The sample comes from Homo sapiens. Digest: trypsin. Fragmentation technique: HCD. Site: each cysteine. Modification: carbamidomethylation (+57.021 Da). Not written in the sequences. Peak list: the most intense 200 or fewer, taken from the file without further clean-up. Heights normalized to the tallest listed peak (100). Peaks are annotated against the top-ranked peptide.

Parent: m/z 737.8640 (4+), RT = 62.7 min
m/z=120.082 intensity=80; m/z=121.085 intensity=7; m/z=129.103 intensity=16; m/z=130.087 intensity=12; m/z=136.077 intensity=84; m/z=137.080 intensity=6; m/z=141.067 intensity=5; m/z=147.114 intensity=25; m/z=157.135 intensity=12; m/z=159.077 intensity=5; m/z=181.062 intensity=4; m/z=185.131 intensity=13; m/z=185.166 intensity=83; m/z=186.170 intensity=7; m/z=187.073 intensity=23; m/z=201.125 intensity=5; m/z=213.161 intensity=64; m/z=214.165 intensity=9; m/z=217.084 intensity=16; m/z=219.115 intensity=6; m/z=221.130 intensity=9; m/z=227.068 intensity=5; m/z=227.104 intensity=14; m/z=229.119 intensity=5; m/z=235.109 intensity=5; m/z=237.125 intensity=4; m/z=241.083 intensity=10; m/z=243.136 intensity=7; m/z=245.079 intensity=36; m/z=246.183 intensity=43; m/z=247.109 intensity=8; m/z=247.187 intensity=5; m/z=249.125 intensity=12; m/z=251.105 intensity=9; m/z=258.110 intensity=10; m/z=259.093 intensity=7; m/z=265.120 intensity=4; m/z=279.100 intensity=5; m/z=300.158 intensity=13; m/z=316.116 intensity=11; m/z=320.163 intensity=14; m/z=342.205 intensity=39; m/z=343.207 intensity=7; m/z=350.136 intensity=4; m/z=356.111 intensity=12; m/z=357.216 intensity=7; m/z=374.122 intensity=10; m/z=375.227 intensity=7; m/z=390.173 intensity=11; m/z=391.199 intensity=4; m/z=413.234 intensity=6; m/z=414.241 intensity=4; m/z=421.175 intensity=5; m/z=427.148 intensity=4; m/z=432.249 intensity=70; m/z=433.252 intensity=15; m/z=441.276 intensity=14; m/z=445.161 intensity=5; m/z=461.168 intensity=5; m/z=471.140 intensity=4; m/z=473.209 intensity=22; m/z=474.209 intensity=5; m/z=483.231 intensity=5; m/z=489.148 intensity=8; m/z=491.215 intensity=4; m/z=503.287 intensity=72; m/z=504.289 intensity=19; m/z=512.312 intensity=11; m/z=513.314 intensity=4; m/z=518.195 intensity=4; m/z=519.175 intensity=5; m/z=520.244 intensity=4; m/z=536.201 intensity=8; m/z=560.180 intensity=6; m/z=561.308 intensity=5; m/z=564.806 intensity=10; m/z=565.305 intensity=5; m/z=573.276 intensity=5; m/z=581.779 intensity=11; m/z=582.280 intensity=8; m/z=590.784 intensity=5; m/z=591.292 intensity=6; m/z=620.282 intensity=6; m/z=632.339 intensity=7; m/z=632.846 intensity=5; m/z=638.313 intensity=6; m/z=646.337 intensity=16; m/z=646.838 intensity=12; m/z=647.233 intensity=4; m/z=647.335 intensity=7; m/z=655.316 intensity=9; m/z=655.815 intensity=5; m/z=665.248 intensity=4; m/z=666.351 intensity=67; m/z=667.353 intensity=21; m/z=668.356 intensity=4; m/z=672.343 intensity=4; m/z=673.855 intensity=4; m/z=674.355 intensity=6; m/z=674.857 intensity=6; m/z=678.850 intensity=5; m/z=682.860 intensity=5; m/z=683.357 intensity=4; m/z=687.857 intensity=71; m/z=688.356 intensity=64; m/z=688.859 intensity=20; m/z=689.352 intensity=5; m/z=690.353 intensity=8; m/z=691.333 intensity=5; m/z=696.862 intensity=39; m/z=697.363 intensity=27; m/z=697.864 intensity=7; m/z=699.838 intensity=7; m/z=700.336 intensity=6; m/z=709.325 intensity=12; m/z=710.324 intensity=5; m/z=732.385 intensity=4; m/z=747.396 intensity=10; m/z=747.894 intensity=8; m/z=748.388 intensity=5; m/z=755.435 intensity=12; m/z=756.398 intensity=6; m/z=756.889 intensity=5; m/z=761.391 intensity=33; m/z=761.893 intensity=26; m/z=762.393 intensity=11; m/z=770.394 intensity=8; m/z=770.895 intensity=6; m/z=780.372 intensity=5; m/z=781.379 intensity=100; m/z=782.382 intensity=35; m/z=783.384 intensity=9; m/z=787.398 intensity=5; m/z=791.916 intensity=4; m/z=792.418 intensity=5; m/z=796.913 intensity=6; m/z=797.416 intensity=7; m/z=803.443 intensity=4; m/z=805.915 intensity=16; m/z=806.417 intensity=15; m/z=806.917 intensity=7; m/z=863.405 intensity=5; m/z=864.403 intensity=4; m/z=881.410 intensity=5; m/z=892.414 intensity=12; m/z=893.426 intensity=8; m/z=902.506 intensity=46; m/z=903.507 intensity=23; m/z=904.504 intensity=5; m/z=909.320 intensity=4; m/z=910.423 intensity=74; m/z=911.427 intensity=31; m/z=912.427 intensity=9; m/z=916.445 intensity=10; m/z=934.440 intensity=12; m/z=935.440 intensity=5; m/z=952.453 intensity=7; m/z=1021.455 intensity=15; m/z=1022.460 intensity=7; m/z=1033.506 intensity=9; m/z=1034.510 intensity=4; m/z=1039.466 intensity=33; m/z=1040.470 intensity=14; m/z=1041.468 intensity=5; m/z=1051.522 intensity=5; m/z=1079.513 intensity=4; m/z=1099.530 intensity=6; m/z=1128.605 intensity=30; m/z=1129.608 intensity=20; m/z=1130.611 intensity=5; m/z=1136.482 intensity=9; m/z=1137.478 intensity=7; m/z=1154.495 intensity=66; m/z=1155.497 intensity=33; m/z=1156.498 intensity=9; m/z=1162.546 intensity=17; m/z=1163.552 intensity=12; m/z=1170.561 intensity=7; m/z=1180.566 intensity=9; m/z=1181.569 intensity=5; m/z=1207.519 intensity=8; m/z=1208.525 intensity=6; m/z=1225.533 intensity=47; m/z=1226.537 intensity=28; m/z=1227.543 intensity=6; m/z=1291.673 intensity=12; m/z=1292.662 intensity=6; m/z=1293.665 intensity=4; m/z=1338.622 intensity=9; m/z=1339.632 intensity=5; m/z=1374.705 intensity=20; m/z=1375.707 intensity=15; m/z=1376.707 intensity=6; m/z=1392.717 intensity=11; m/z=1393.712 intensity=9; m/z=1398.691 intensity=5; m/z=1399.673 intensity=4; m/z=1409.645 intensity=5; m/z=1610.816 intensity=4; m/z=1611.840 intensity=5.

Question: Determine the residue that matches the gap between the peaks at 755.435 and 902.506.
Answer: The separation is 147.071, consistent with phenylalanine (F) at residue mass 147.068.

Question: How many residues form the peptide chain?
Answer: The peptide is 26 residues long.

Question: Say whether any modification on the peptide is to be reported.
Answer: Negative.

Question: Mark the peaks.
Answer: 147.11 (y1); 246.18 (y2); 375.23 (y3); 432.25 (y4); 503.29 (y5); 666.35 (y6); 781.38 (y7); 910.42 (y8); 1039.47 (y9); 1154.50 (y10); 1225.53 (y11); 1338.62 (y12); 1409.65 (y13); 213.16 (b2); 342.21 (b3); 441.28 (b4); 512.31 (b5); 755.44 (b7); 902.51 (b8); 1128.61 (b10); 564.81 (b10++); 1291.67 (b11); 646.34 (b11++); 1392.72 (b12); 696.86 (b12++); 770.39 (b13++); 1610.82 (b14); 805.92 (b14++); 129.10 (y1-H2O); 130.09 (y1-NH3); 357.22 (y3-H2O); 414.24 (y4-H2O); 892.41 (y8-H2O); 1021.46 (y9-H2O); 1136.48 (y10-H2O); 1207.52 (y11-H2O); 1374.71 (b12-H2O); 687.86 (b12-H2O++); 761.39 (b13-H2O++); 796.91 (b14-H2O++); 185.17 (a2); 157.14 (internal AI-CO); 159.08 (internal AD-CO); 185.13 (internal AI); 187.07 (internal AD); 201.13 (internal EV-CO); 217.08 (internal DE-CO); 219.12 (internal FA); 221.13 (internal TF-CO); 227.07 (internal DE-H2O); 227.10 (internal PE); 229.12 (internal EV); 235.11 (internal YA); 237.13 (internal YT-CO); 241.08 (internal EE-H2O); 243.14 (internal LE); 245.08 (internal DE); 247.11 (internal YT-H2O); 249.13 (internal TF); 251.11 (internal DY-CO); 258.11 (internal AGE); 259.09 (internal EE); 265.12 (internal YT); 279.10 (internal DY); 300.16 (internal EVA); 316.12 (internal ADE); 320.16 (internal TFA); 350.14 (internal DYA); 356.11 (internal DEE-H2O); 374.12 (internal DEE); 391.20 (internal KDF); 421.18 (internal YAGE); 445.16 (internal ADEE); 483.23 (internal YTFA); 489.15 (internal DEED); 491.22 (internal PEYT); 709.33 (internal PEYTFA); 120.08 (immonium F); 136.08 (immonium Y); 121.09 (immonium F 13C); 137.08 (immonium Y 13C); 186.17 (a2 13C); 214.17 (b2 13C); 247.19 (y2 13C); 343.21 (b3 13C); 433.25 (y4 13C); 504.29 (y5 13C); 513.31 (b5 13C); 565.31 (b10++ 13C); 646.84 (b11++ 13C); 647.34 (b11++ 13C2); 667.35 (y6 13C); 668.36 (y6 13C2); 688.36 (b12-H2O++ 13C); 688.86 (b12-H2O++ 13C2); 697.36 (b12++ 13C); 697.86 (b12++ 13C2); 710.32 (internal PEYTFA 13C); 761.89 (b13-H2O++ 13C); 762.39 (b13-H2O++ 13C2); 770.90 (b13++ 13C); 782.38 (y7 13C); 783.38 (y7 13C2); 797.42 (b14-H2O++ 13C); 806.42 (b14++ 13C); 806.92 (b14++ 13C2); 903.51 (b8 13C); 904.50 (b8 13C2); 911.43 (y8 13C); 912.43 (y8 13C2); 1022.46 (y9-H2O 13C); 1040.47 (y9 13C); 1041.47 (y9 13C2); 1129.61 (b10 13C); 1130.61 (b10 13C2); 1137.48 (y10-H2O 13C); 1155.50 (y10 13C); 1156.50 (y10 13C2); 1208.53 (y11-H2O 13C); 1226.54 (y11 13C); 1227.54 (y11 13C2); 1339.63 (y12 13C); 1375.71 (b12-H2O 13C); 1376.71 (b12-H2O 13C2); 1393.71 (b12 13C)

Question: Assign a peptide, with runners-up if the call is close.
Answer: VLEVAKDFPEYTFAIADEEDYAGEVK (99%)

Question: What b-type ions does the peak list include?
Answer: b2, b3, b4, b5, b7, b8, b10, b11, b12, b13 and b14.